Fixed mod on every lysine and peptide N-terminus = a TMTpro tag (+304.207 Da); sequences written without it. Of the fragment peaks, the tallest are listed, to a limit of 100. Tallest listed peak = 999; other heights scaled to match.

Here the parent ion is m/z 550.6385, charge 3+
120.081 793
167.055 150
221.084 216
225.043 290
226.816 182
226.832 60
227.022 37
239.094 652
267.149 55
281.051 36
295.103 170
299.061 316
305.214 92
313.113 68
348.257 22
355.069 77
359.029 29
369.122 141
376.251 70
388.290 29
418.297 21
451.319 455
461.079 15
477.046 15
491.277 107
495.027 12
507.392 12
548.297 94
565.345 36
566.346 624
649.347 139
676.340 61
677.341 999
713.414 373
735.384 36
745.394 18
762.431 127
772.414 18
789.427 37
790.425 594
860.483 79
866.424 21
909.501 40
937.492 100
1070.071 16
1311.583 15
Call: ADGELFFDK (confidence 0.99)
Modifications: only the fixed ones
Elemental formula: C64[13C]14H118N12[15N]4O22
Monoisotopic mass: 1648.8958 Da
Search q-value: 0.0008
Species: Bdellovibrio bacteriovorus
Identified fragments: y1 451.32 | y2 566.35 | y3 713.41 | y4 860.48 | b1 376.25 | b2 491.28 | b3 548.30 | b4 677.34 | b5 790.43 | b6 937.49 | b5-18 772.41 | a1 348.26 | a4 649.35 | a5 762.43 | a6 909.50 | immonium F 120.08 | cleaved tag 305.21

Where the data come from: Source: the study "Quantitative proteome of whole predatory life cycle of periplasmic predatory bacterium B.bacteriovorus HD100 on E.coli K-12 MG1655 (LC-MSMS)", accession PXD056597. The origin of the sample is Bdellovibrio bacteriovorus HD100. Recorded for this sample: strain: HD100 and K-12 MG1655; material: cell pellet; genotype: wild type; medium: Ca/HEPES buffer. Digestion: trypsin. Instrument: Orbitrap Fusion Lumos.